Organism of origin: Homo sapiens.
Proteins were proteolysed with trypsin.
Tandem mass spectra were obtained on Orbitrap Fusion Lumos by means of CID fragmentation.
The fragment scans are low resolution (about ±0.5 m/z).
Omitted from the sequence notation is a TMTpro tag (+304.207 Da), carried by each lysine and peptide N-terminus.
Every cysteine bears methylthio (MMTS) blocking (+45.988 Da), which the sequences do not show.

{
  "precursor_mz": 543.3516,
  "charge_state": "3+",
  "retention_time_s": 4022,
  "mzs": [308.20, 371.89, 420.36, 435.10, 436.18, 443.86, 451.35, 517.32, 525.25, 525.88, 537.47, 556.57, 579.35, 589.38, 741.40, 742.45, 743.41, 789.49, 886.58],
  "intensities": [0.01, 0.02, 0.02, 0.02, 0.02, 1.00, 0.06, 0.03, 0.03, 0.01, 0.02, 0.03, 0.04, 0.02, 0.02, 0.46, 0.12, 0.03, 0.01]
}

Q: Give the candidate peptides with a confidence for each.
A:
1. IVPQPPLQK [99%]

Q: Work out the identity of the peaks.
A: 420.36 (b5^2); 443.86 (y5^2); 451.35 (y1); 517.32 (b2); 525.25 (b7^2); 537.47 (precursor-18^3); 556.57 (y7^2); 579.35 (y2); 589.38 (b8^2); 742.45 (b4); 743.41 (b4+i); 789.49 (y4); 886.58 (y5)

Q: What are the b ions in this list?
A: b2, b4, b5, b7 and b8.

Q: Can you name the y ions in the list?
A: y1, y2, y4, y5 and y7.